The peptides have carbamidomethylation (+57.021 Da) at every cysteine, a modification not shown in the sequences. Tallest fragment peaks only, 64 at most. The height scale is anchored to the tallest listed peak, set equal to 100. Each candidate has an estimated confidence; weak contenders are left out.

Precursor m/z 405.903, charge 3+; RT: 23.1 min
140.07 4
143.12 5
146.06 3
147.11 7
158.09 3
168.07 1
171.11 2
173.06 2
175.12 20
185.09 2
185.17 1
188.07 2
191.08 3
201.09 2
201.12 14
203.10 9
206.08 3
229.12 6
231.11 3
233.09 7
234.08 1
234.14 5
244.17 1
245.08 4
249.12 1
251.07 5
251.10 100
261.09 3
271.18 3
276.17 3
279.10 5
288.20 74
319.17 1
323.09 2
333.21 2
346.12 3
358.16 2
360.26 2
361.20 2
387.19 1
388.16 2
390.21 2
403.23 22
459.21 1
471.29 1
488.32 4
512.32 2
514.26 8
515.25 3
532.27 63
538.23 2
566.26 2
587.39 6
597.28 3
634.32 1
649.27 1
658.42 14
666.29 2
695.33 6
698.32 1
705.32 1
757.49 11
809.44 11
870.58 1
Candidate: TEDIVAVQK(me)AK - 0.40 or none of these - 0.60
Precursor neutral mass: 1214.687 Da
Annotation: 147.11 = y1+, 201.12 = y2-NH3+, 203.10 = a2+, 346.12 = b3+, 360.26 = y3+, 459.21 = b4+, 471.29 = y4-NH3+, 488.32 = y4+, 587.39 = y5+, 658.42 = y6+, 757.49 = y7+, 870.58 = y8+

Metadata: The biological source of the sample is Homo sapiens. Experimental condition: material: laser-microdissected glomeruli (FFPE kidney biopsy); clinical group: C3 glomerulonephritis. The digesting enzyme was trypsin.